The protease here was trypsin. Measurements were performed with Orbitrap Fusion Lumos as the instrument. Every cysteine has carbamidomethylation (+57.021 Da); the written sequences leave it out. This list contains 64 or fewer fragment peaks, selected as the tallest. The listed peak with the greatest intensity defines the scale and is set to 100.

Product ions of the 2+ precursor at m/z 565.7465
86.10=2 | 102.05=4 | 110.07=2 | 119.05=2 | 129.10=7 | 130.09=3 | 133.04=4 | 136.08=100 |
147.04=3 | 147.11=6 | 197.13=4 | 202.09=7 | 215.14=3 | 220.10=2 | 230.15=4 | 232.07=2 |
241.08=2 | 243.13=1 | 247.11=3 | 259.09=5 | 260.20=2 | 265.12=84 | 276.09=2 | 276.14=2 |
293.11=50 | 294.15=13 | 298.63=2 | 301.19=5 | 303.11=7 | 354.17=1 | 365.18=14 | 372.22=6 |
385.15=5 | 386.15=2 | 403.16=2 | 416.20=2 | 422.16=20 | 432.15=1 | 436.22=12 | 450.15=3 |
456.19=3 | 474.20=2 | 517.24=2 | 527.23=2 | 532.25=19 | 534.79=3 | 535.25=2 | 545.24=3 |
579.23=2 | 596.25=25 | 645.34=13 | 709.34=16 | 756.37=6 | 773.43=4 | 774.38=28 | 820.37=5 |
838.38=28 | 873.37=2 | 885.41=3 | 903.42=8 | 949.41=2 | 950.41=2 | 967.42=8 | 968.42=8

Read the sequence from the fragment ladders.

The precursor ion at m/z 565.7465 carries charge 2+, so its neutral mass is 1129.478 Da.

y series, reading in from the C-terminus, initial value water plus a proton (19.018):
y1 147.11: +128.09 = K
y2 294.15: +147.04 = M(+15.99)
y3 365.18: +71.03 = A
y4 436.22: +71.04 = A
y5 596.25: +160.03 = C(+57.02)
y6 709.34: +113.09 = L/I
y7 838.38: +129.04 = E
y8 967.42: +129.04 = E
Between the last y ion and the whole peptide (MH+): 163.07 = Y

b ladder, starting at 1.007 for a proton, read from the N-terminus:
b2 293.11: +292.10 = maybe E + Y; order not shown
b3 422.16: +129.05 = E

Assigned peptide YEEICAAM[+15.9949]K, theoretical mass 1129.478 Da. These steps cannot tell L from I.

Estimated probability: 0.99
Annotated peaks:
mz,ion
86.10,Imm-L/I
102.05,Imm-E
129.10,y1-H2O
130.09,y1-NH3
133.04,Imm-C(cam)
136.08,Imm-Y
147.11,y1
215.14,int. EI-CO
230.15,y2-CH4SO
232.07,int. CA
241.08,int. EE-H2O
243.13,int. EI
259.09,int. EE
265.12,a2
276.14,y2-H2O
293.11,b2
294.15,y2
298.63,y5++
301.19,y3-CH4SO
303.11,int. CAA
365.18,y3
372.22,y4-CH4SO
385.15,int. EIC-H2O
403.16,int. EIC
416.20,int. ICAA
422.16,b3
436.22,y4
450.15,int. CAAM[+15.9949]
474.20,int. EICA
532.25,y5-CH4SO
579.23,y5-NH3
596.25,y5
645.34,y6-CH4SO
709.34,y6
774.38,y7-CH4SO
820.37,y7-H2O
838.38,y7
903.42,y8-CH4SO
949.41,y8-H2O
950.41,y8-H2O M+1
967.42,y8
968.42,y8 M+1